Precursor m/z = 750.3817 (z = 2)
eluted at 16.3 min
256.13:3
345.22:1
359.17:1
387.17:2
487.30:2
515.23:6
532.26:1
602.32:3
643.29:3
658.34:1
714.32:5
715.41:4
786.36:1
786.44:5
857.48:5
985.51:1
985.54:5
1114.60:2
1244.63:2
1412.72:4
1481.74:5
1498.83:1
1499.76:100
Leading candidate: SPAMQQAALDAAGIR
Est. probability: 0.99
Modifications: none; Mass error: -4.9 ppm; Explained intensity: 93%; Cleavages seen: 11 of 14; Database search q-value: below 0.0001; Precursor neutral mass: 1498.749 Da; Stretches of unproven order: G13-R15
Assigned peaks: b3+ = 256.13 | y3+ = 345.22 | a4+ = 359.17 | b4+ = 387.17 | y5+ = 487.30 | b5+ = 515.23 | y6+ = 602.32 | b6+ = 643.29 | y13++ = 658.34 | b7+ = 714.32 | y7+ = 715.41 | y8+ = 786.44 | y9+ = 857.48 | y10+ = 985.54 | y12+ = 1244.63 | y14+ = 1412.72 | parent+ = 1499.76

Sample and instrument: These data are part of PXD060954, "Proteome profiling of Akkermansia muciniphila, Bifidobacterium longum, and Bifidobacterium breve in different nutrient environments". Species sampled: Akkermansia muciniphila ATCC BAA-835. Sample conditions: strain: ATCC BAA-835; treatment: monoculture; medium: BHI base medium; material: cell pellet; time: 24 h. Proteins were digested with trypsin. MS instrument: timsTOF Pro.